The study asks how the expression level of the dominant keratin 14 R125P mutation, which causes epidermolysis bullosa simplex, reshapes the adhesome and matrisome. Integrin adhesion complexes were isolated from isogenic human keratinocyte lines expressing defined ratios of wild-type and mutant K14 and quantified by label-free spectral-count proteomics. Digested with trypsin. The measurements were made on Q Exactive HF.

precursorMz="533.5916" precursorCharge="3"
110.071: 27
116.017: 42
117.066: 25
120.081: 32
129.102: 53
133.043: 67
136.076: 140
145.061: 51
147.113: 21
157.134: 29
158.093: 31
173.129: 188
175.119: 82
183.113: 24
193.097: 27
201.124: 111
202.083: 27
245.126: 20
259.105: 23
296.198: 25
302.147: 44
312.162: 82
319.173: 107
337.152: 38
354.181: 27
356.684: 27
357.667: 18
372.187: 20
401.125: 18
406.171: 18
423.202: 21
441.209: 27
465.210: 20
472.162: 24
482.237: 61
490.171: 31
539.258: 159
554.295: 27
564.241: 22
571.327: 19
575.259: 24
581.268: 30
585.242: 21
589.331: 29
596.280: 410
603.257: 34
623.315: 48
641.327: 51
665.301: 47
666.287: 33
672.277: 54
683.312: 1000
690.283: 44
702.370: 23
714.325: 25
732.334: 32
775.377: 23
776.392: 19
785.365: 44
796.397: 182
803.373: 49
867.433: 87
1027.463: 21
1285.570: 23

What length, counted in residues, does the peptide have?
Length: 17 residues.

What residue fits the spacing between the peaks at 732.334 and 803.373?
For a gap of 71.039, the match is alanine (A), with residue mass 71.037.

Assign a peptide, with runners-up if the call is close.
ISIGGGSC(+57.02)AISGGYGSR
Assignment confidence: firm, 99%

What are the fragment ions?
117.066 -> internal GS-CO | 133.043 -> immonium C(cam) | 136.076 -> immonium Y | 145.061 -> internal GS | 158.093 -> y1-NH3 | 173.129 -> a2 | 175.119 -> y1 | 183.113 -> b2-H2O | 201.124 -> b2 | 202.083 -> internal GGS | 245.126 -> y2-NH3 | 259.105 -> internal GGGS | 296.198 -> b3-H2O | 302.147 -> y3-NH3 | 319.173 -> y3 | 465.210 -> y4-NH3 | 482.237 -> y4 | 539.258 -> y5 | 554.295 -> b7-H2O | 596.280 -> y6 | 665.301 -> y7-H2O | 666.287 -> y7-NH3 | 683.312 -> y7 | 714.325 -> b8-H2O | 732.334 -> b8 | 775.377 -> a9 | 785.365 -> b9-H2O | 796.397 -> y8 | 803.373 -> b9 | 867.433 -> y9 | 1027.463 -> y10 | 1285.570 -> y14